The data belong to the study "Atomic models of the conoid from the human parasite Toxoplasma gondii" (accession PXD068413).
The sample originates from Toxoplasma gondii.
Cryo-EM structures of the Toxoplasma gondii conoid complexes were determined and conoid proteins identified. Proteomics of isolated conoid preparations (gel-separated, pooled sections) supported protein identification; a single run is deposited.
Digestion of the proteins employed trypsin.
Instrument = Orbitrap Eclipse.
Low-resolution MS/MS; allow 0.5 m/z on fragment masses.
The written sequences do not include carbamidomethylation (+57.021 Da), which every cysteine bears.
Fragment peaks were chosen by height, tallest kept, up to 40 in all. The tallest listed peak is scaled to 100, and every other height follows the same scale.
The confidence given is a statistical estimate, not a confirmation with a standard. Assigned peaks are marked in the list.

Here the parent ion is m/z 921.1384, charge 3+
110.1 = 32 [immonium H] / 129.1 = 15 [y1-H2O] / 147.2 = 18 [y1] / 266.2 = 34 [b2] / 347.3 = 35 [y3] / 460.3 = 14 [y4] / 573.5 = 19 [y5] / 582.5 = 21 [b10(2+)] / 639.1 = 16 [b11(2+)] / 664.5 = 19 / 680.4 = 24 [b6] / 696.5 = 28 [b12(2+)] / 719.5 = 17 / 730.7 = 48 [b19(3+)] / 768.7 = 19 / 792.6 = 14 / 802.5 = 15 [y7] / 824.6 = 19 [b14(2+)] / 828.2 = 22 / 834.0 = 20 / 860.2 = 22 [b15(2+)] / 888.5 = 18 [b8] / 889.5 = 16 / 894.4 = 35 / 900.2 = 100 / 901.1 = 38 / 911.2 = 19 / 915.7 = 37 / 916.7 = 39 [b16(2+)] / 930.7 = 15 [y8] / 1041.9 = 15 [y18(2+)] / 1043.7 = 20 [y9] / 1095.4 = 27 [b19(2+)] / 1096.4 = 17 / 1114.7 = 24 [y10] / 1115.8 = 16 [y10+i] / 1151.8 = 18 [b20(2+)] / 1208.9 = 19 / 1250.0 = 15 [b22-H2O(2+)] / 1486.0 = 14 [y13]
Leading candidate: HQNKGDHAM[Oxidation]KLDQQALQNDLITVK (confidence 0.99)
Chemical formula: C116H193N37O39S; Calculated monoisotopic mass: 2760.3977 Da; Error: -1.6 ppm; Bonds covered: 14 of 23; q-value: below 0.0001; Protein: Uncharacterized protein (TGME49_258090, S8GBZ2); Protein's organism: Toxoplasma gondii; Precursor neutral mass: 2760.393 Da